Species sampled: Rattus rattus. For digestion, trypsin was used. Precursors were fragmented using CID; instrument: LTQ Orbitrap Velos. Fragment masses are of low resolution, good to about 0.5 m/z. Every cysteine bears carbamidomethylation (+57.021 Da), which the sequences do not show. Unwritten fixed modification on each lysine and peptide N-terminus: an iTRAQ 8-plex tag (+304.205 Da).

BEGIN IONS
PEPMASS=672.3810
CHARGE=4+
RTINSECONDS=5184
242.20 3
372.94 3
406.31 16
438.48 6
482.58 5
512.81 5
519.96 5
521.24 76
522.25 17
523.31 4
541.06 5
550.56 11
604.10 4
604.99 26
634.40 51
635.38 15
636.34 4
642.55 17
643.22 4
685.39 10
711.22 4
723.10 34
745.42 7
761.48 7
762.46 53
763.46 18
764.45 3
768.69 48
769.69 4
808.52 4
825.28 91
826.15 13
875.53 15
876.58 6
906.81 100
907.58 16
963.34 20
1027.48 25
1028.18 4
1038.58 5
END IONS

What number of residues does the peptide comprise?
17 residues long.

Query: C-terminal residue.
Arginine [R].

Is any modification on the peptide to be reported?
No, none to report.

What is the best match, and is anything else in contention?
KLLDQLTDIYLQLDCAR (prob. 99%)

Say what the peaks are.
y3 406.31 | y7(2+) 438.48 | b3(2+) 482.58 | y8(2+) 519.96 | y4 521.24 | y4 isotope 522.25 | b5(2+) 604.10 | y5 634.40 | y5 isotope 635.38 | b7(2+) 711.22 | y6-17 745.42 | y6 762.46 | y6 isotope 763.46 | b8(2+) 768.69 | b9(2+) 825.28 | y7 875.53 | y7 isotope 876.58 | b10(2+) 906.81 | b11(2+) 963.34 | b12(2+) 1027.48 | y8 1038.58

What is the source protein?
Ubiquitin conjugation factor E4 (Ube4b, A0A8I6GAW9, Rattus norvegicus), residues 1236 to 1252.

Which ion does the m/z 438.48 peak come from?
The signal at m/z 438.48 is annotated y7(2+): the last 7 residues (LQLDCAR), charge 2+.